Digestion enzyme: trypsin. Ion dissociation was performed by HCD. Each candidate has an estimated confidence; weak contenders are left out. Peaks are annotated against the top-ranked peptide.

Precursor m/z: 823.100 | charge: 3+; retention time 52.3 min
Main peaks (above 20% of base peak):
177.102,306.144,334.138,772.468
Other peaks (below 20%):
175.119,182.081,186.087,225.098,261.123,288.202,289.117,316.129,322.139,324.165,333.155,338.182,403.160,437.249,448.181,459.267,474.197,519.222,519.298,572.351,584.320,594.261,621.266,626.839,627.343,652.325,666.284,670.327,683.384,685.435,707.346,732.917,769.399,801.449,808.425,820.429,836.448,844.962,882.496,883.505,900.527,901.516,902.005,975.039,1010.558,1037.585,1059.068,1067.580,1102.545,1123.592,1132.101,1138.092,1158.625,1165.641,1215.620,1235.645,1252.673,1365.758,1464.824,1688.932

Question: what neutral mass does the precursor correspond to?
The expression (m/z − 1.00728) × 3 evaluates to 2466.278 Da.

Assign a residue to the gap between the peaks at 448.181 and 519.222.
The residue matching the gap of 71.041 is alanine (A), residue mass 71.037.

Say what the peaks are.
m/z 175.119: y1+ +R
m/z 288.202: y2+ +I
m/z 459.267: y4+ +GN
m/z 572.351: y5+ +L
m/z 685.435: y6+ +L
m/z 772.468: y7+ +S
m/z 900.527: y8+ +Q
m/z 1037.585: y9+ +H
m/z 519.298: y9++
m/z 1165.641: y10+ +Q
m/z 1252.673: y11+ +S
m/z 626.839: y11++
m/z 1365.758: y12+ +I
m/z 683.384: y12++
m/z 1464.824: y13+ +V
m/z 732.917: y13++
m/z 801.449: y14++ +H
m/z 1688.932: y15+ +S
m/z 844.962: y15++
m/z 975.039: y17++ +FL
m/z 1010.558: y18++ +A
m/z 1067.580: y19++ +N
m/z 1132.101: y20++ +E
m/z 334.138: b2+ +[+57.0215]-FE
m/z 448.181: b3+ +N
m/z 519.222: b4+ +A
m/z 666.284: b5+ +F
m/z 1215.620: b10+
m/z 883.505: y8-NH3+
m/z 1235.645: y11-NH3+
m/z 836.448: y15-NH3++
m/z 1059.068: y19-NH3++
m/z 1123.592: y20-NH3++
m/z 316.129: b2-H2O+
m/z 707.346: b12-NH3++
m/z 1138.092: b20-H2O++
m/z 177.102: a1+
m/z 306.144: a2+
m/z 186.087: NA internal
m/z 225.098: SH internal
m/z 324.165: SHV internal
m/z 333.155: NAF internal
m/z 338.182: LSH internal
m/z 437.249: LSHV internal
m/z 627.343: y11++ M+1

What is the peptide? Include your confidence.
[+57.0215]-FENAFLSHVISQHQSLLGNIR 0.85

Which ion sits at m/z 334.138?
The ion b2+ gives the peak at m/z 334.138; it corresponds to the first 2 residues (FE), charge 1+.

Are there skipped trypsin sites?
None were missed.